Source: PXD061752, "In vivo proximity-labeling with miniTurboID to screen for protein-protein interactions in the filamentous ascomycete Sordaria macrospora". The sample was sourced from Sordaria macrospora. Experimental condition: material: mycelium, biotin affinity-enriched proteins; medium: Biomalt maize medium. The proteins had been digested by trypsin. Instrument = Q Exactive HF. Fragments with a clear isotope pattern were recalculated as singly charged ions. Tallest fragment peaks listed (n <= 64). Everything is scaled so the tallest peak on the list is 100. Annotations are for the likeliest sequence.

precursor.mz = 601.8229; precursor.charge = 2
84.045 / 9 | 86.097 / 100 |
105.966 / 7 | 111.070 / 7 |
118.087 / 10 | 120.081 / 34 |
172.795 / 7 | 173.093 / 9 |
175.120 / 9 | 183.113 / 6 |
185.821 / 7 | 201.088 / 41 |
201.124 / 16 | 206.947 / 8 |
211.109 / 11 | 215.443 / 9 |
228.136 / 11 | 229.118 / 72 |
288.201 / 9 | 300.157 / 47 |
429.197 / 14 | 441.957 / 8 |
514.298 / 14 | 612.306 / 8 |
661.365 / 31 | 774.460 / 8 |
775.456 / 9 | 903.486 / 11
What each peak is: 175.12: y1 +R, 288.20: y2 +L, 514.30: y4 +PE, 661.37: y5 +F, 774.46: y6 +L, 903.49: y7 +E, 229.12: b2 +[Formyl]-SI, 300.16: b3 +A, 429.20: b4 +E, 211.11: b2-H2O, 201.12: a2, 173.09: int AE-CO, 201.09: int AE, 84.05: imm(E-H2O), 86.10: imm(L/I), 120.08: imm(F)
Interpretation: [Formyl]-SIAELFPELR
Probability: 85%
Next best: S[Formyl]IAELFPELR (5%)
Same sequence; the site is what is uncertain.
Mods: formylation on the N-terminus
Molecular formula: C55H87N13O17
Matched intensity: 82%
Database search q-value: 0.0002
Protein: Major facilitator superfamily (MFS) profile domain-containing protein (SMACR_06377, A0A8S8ZNQ2)
Residues: 286-295
Species: Sordaria macrospora